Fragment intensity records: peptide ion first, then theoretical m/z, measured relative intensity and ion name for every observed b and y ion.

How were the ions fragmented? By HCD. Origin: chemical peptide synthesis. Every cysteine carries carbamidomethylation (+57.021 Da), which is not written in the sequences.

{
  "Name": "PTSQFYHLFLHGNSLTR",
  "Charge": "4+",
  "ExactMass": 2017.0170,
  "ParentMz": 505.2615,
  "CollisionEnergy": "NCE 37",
  "peak_list": [[175.1190, 29.5, "y1"], [199.1077, 15.5, "b2"], [276.1666, 12.5, "y2"], [389.2507, 10.4, "y3"], [392.7067, 39.0, "y7++"], [414.1983, 14.6, "b4"], [431.1981, 26.6, "b7++"], [432.2387, 10.3, "y11+++"], [476.2827, 25.6, "y4"], [486.5931, 6.2, "y12+++"], [487.7402, 9.5, "b8++"], [522.7829, 8.4, "y9++"], [561.2667, 14.6, "b5"], [561.2744, 14.6, "b9++"], [579.3250, 13.6, "y10++"], [590.3256, 20.0, "y5"], [647.3471, 100.0, "y6"], [647.8544, 25.5, "y11++"], [729.3860, 5.8, "y12++"], [784.4060, 54.1, "y7"], [802.9202, 9.5, "y13++"], [897.4901, 17.7, "y8"], [1044.5585, 31.2, "y9"], [1157.6426, 21.4, "y10"]]
}

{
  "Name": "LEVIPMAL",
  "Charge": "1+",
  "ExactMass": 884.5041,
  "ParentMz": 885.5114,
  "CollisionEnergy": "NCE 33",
  "peak_list": [[132.1019, 2.5, "y1"], [203.1390, 3.6, "y2"], [243.1339, 100.0, "b2"], [334.1795, 9.9, "y3"], [342.2024, 55.2, "b3"], [431.2323, 62.1, "y4"], [455.2864, 3.4, "b4"], [544.3163, 5.6, "y5"]]
}

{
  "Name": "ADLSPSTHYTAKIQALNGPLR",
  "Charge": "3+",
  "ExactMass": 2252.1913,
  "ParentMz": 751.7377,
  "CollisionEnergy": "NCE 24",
  "peak_list": [[175.1190, 16.1, "y1"], [187.0713, 7.2, "b2"], [300.1554, 22.3, "b3"], [387.1874, 18.9, "b4"], [442.2773, 8.5, "y4"], [491.2956, 7.2, "y9++"], [556.3202, 11.5, "y5"], [669.4042, 10.0, "y6"], [693.3566, 16.5, "b13++"], [722.9172, 7.4, "y13++"], [757.3859, 14.8, "b14++"], [791.4467, 9.6, "y14++"], [868.4999, 18.8, "y8"], [885.4865, 12.0, "y16++"], [934.0129, 100.0, "y17++"], [977.5289, 37.8, "y18++"], [981.5840, 8.2, "y9"], [1034.0709, 12.1, "y19++"]]
}

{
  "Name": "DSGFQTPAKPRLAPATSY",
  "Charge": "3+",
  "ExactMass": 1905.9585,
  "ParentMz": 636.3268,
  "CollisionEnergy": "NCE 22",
  "peak_list": [[182.0812, 100.0, "y1"], [203.0663, 9.6, "b2"], [260.0877, 1.4, "b3"], [269.1132, 82.3, "y2"], [370.1609, 6.2, "y3"], [407.1561, 3.9, "b4"], [535.2147, 3.4, "b5"], [538.2507, 2.0, "y5"], [649.8462, 0.4, "b12++"], [685.3647, 5.7, "b13++"], [686.8828, 3.3, "y13++"], [733.8912, 0.9, "b14++"], [750.9121, 5.6, "y14++"], [769.4097, 24.4, "b15++"], [804.3522, 0.5, "b8"], [819.9335, 88.0, "b16++"], [824.4463, 2.6, "y15++"], [852.9570, 16.0, "y16++"], [863.4496, 93.6, "b17++"]]
}

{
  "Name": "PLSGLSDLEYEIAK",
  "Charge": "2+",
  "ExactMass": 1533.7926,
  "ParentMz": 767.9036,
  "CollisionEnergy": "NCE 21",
  "peak_list": [[147.1128, 18.7, "y1"], [211.1441, 85.4, "b2"], [218.1499, 18.8, "y2"], [298.1761, 32.2, "b3"], [331.2340, 16.9, "y3"], [355.1976, 16.7, "b4"], [460.2766, 7.1, "y4"], [468.2816, 53.4, "b5"], [555.3137, 13.3, "b6"], [619.3192, 6.0, "y11++"], [623.3399, 9.8, "y5"], [662.8352, 12.1, "y12++"], [670.3406, 16.4, "b7"], [719.3772, 22.5, "y13++"], [752.3825, 15.4, "y6"], [912.4673, 11.4, "b9"], [980.4935, 23.7, "y8"], [1067.5255, 65.2, "y9"], [1075.5306, 6.6, "b10"], [1180.6096, 9.1, "y10"], [1204.5732, 9.5, "b11"], [1237.6311, 22.9, "y11"], [1317.6572, 10.5, "b12"], [1324.6631, 100.0, "y12"], [1388.6943, 7.5, "b13"]]
}

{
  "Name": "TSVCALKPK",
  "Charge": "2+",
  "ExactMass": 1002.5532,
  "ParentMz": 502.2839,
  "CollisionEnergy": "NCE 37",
  "peak_list": [[147.1128, 15.5, "y1"], [189.0870, 60.5, "b2"], [244.1656, 98.3, "y2"], [288.1554, 4.3, "b3"], [358.7098, 30.5, "y6++"], [372.2605, 38.6, "y3"], [408.2440, 8.9, "y7++"], [448.1860, 1.8, "b4"], [451.7600, 3.2, "y8++"], [485.3446, 17.0, "y4"], [519.2231, 2.2, "b5"], [556.3817, 47.6, "y5"], [716.4124, 100.0, "y6"], [815.4808, 26.7, "y7"], [902.5128, 7.4, "y8"]]
}

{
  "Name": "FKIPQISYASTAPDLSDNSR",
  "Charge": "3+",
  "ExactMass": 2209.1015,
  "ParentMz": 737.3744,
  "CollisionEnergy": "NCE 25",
  "peak_list": [[175.1190, 0.8, "y1"], [262.1510, 0.4, "y2"], [276.1707, 4.3, "b2"], [346.1721, 0.4, "y6++"], [376.1939, 3.7, "y3"], [389.2547, 1.9, "b3"], [407.7447, 0.8, "b7++"], [452.2120, 67.0, "y8++"], [487.7305, 10.9, "y9++"], [489.2764, 2.4, "b8++"], [491.2209, 3.0, "y4"], [524.7949, 7.9, "b9++"], [538.2543, 0.7, "y10++"], [568.3110, 1.6, "b10++"], [578.2529, 11.2, "y5"], [614.3661, 2.8, "b5"], [618.8348, 1.0, "b11++"], [654.3533, 2.1, "b12++"], [691.3369, 11.8, "y6"], [702.8797, 1.1, "b13++"], [727.4501, 4.0, "b6"], [806.3639, 7.2, "y7"], [814.4822, 2.3, "b7"], [903.4166, 100.0, "y8"], [911.4343, 1.2, "y17++"], [974.4537, 8.6, "y9"], [977.5455, 3.2, "b8"], [1048.5826, 4.9, "b9"], [1075.5015, 3.2, "y10"], [1135.6146, 1.9, "b10"], [1162.5334, 4.1, "y11"], [1233.5706, 0.7, "y12"], [1236.6624, 1.7, "b11"], [1307.6995, 7.5, "b12"]]
}

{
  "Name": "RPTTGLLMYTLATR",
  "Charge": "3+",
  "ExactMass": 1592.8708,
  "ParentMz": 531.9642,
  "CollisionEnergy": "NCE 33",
  "peak_list": [[175.1190, 25.4, "y1"], [313.6847, 6.6, "b6++"], [347.2037, 37.9, "y3"], [370.2267, 5.7, "b7++"], [435.7469, 4.4, "b8++"], [460.2878, 43.2, "y4"], [513.2780, 25.0, "b5"], [561.3355, 85.8, "y5"], [567.8024, 3.9, "b10++"], [626.3621, 88.3, "b6"], [710.3868, 3.6, "b13++"], [724.3988, 92.3, "y6"], [739.4461, 100.0, "b7"], [855.4393, 38.5, "y7"], [870.4866, 55.8, "b8"], [968.5234, 3.0, "y8"], [1033.5499, 6.9, "b9"], [1134.5975, 4.7, "b10"]]
}

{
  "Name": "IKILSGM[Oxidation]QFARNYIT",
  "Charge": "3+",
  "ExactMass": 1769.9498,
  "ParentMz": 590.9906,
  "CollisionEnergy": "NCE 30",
  "peak_list": [[120.0655, 91.5, "y1"], [233.1496, 9.6, "y2"], [242.1863, 34.6, "b2"], [355.2704, 25.5, "b3"], [380.2253, 4.8, "b7++"], [444.2546, 4.4, "b8++"], [468.3544, 13.6, "b4"], [517.7888, 1.9, "b9++"], [555.3865, 5.7, "b5"], [612.4079, 4.2, "b6"], [631.3579, 8.0, "b11++"], [652.3086, 3.3, "y11++"], [666.3569, 5.1, "y5"], [688.3794, 100.0, "b12++"], [737.3940, 16.5, "y6"], [759.4433, 5.5, "b7"], [765.3927, 2.1, "y13++"], [769.9110, 93.8, "b13++"], [826.4531, 10.5, "b14++"], [829.4402, 1.2, "y14++"], [884.4625, 6.6, "y7"], [887.5019, 4.2, "b8"], [1012.5211, 2.8, "y8"], [1034.5703, 1.4, "b9"], [1303.6100, 0.8, "y11"], [1375.7515, 1.1, "b12"]]
}

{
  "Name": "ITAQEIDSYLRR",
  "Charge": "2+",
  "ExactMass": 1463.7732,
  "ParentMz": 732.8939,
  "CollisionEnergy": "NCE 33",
  "peak_list": [[175.1190, 69.0, "y1"], [215.1390, 32.6, "b2"], [286.1761, 1.9, "b3"], [331.2201, 3.4, "y2"], [405.2169, 4.3, "y6++"], [414.2347, 13.4, "b4"], [444.3041, 3.3, "y3"], [461.7589, 23.2, "y7++"], [526.2802, 7.4, "y8++"], [543.2773, 21.2, "b5"], [590.3094, 15.9, "y9++"], [607.3674, 3.6, "y4"], [625.8280, 41.8, "y10++"], [656.3614, 4.9, "b6"], [676.3519, 51.2, "y11++"], [694.3995, 100.0, "y5"], [771.3883, 23.1, "b7"], [809.4265, 11.7, "y6"], [922.5105, 11.3, "y7"], [1051.5531, 5.9, "y8"], [1179.6117, 2.9, "y9"], [1250.6488, 5.4, "y10"], [1290.6688, 19.1, "b11"]]
}

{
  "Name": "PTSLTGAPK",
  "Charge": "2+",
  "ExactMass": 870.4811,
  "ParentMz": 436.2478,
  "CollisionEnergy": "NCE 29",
  "peak_list": [[147.1128, 28.4, "y1"], [199.1077, 42.7, "b2"], [244.1656, 57.1, "y2"], [372.2242, 6.6, "y4"], [399.2238, 8.3, "b4"], [473.2718, 17.1, "y5"], [586.3559, 13.4, "y6"], [628.3301, 6.9, "b7"], [673.3879, 100.0, "y7"], [774.4356, 87.8, "y8"]]
}

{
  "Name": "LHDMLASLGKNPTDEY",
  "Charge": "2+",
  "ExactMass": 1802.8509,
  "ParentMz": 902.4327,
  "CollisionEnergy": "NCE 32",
  "peak_list": [[182.0812, 5.6, "y1"], [251.1503, 100.0, "b2"], [311.1237, 3.5, "y2"], [366.1772, 82.7, "b3"], [426.1507, 2.9, "y3"], [497.2177, 47.7, "b4"], [527.1984, 2.1, "y4"], [590.8108, 3.7, "b11++"], [610.3018, 34.2, "b5"], [624.2512, 54.2, "y5"], [639.3372, 2.3, "b12++"], [681.3389, 28.6, "b6"], [689.8610, 2.9, "b13++"], [738.2941, 11.5, "y6"], [747.3745, 5.9, "b14++"], [768.3709, 14.0, "b7"], [811.8958, 5.4, "b15++"], [845.8907, 5.9, "y15++"], [866.3890, 6.8, "y7"], [881.4550, 12.1, "b8"], [923.4105, 19.6, "y8"], [938.4764, 7.4, "b9"], [1036.4945, 7.7, "y9"], [1066.5714, 5.0, "b10"], [1123.5266, 13.0, "y10"], [1180.6143, 11.1, "b11"], [1194.5637, 13.0, "y11"], [1307.6478, 5.9, "y12"], [1378.7147, 1.2, "b13"], [1438.6882, 3.4, "y13"], [1493.7417, 1.4, "b14"], [1553.7152, 6.7, "y14"]]
}